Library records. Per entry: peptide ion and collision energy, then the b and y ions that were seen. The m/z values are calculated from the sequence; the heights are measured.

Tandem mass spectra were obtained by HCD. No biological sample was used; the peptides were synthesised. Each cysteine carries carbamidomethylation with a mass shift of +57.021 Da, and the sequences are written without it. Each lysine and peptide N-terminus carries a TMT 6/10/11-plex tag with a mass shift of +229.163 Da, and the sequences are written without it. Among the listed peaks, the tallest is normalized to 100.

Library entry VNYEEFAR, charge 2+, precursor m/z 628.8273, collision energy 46
175.119[100] = y1
246.156[10] = y2
329.239[34] = b1
393.224[26] = y3
443.282[65] = b2
522.267[16] = y4
606.345[35] = b3
651.310[5] = y5
735.387[42] = b4
814.373[4] = y6
864.430[20] = b5
928.416[4] = y7

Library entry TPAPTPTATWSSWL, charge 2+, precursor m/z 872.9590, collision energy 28
318.181[49] = y2
331.218[36] = b1
405.213[8] = y3
492.245[6] = y4
499.308[51] = b3
678.325[11] = y5
697.408[100] = b5
895.509[21] = b7
966.546[56] = b8
1048.510[11] = y9
1067.593[88] = b9
1246.610[11] = y11
1253.673[33] = b10
1340.705[26] = b11
1427.737[45] = b12

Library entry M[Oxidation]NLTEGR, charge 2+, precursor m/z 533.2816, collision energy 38
175.119[30] = y1
232.140[100] = y2
361.183[4] = y3
377.206[5] = b1
462.231[6] = y4
491.249[6] = b2
575.315[6] = y5
604.333[4] = b3
689.358[18] = y6
705.380[4] = b4
834.423[8] = b5